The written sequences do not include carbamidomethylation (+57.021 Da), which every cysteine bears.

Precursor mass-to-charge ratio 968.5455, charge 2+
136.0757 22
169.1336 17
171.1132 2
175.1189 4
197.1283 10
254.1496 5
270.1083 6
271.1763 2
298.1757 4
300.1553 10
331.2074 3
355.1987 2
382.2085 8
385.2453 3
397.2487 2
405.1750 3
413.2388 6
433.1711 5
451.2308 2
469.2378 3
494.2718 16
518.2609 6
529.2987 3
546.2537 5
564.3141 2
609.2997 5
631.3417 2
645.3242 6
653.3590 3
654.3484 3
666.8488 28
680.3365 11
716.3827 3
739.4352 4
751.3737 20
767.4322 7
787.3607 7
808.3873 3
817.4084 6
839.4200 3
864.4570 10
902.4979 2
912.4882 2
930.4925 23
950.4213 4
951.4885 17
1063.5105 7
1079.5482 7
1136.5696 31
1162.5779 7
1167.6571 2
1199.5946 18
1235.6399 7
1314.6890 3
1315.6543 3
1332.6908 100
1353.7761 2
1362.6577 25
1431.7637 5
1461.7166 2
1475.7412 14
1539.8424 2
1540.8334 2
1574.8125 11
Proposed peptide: SPLVWSVVESIPIPDAVK
P(correct): 90%
Modifications: none
Formula: C91H146N20O26
Calculated monoisotopic mass: 1935.0717 Da
Share of listed intensity explained: 4%
Backbone bonds with an ion: 6 of 17
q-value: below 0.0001
Measured neutral mass: 1935.076 Da
Marked peaks:
136.0757 22 ?
169.1336 17 ?
171.1132 2 ?
175.1189 4 ?
197.1283 10 ?
254.1496 5 ?
270.1083 6 ?
271.1763 2 ?
298.1757 4 b3
300.1553 10 ?
331.2074 3 ?
355.1987 2 ?
382.2085 8 ?
385.2453 3 ?
397.2487 2 b4
405.1750 3 ?
413.2388 6 ?
433.1711 5 ?
451.2308 2 ?
469.2378 3 ?
494.2718 16 ?
518.2609 6 ?
529.2987 3 y5
546.2537 5 ?
564.3141 2 ?
609.2997 5 ?
631.3417 2 ?
645.3242 6 ?
653.3590 3 ?
654.3484 3 ?
666.8488 28 ?
680.3365 11 ?
716.3827 3 ?
739.4352 4 y7
751.3737 20 ?
767.4322 7 ?
787.3607 7 ?
808.3873 3 ?
817.4084 6 ?
839.4200 3 ?
864.4570 10 ?
902.4979 2 ?
912.4882 2 ?
930.4925 23 ?
950.4213 4 ?
951.4885 17 ?
1063.5105 7 ?
1079.5482 7 ?
1136.5696 31 ?
1162.5779 7 ?
1167.6571 2 y11
1199.5946 18 ?
1235.6399 7 ?
1314.6890 3 ?
1315.6543 3 ?
1332.6908 100 ?
1353.7761 2 y13
1362.6577 25 ?
1431.7637 5 ?
1461.7166 2 ?
1475.7412 14 ?
1539.8424 2 y14
1540.8334 2 y14 M+1
1574.8125 11 ?
Another precursor seems to contribute: IGEIPSGLYPGDYLVPVGQSLAADYGVR (3+, m/z 969.50): 171.1132: b2 | 175.1189: y1 | 300.1553: b3 | 331.2074: y3 | 413.2388: b4 | 494.2718: y4 | 609.2997: y5 | 654.3484: b7 | 680.3365: y6 | 751.3737: y7 | 767.4322: b8 | 864.4570: y8 | 930.4925: b9 | 951.4885: y9 | 1079.5482: y10 | 1136.5696: y11 | 1199.5946: b12 | 1235.6399: y12 | 1332.6908: y13 | 1362.6577: b13 | 1431.7637: y14 | 1475.7412: b14 | 1574.8125: b15

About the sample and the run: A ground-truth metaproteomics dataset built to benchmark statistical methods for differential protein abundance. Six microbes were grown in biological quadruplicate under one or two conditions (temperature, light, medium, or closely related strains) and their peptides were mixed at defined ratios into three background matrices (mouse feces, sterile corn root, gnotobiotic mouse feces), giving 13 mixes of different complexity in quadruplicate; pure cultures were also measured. The proteins had been digested by trypsin. Spectra were acquired by HCD fragmentation; the instrument was Orbitrap Exploris 480.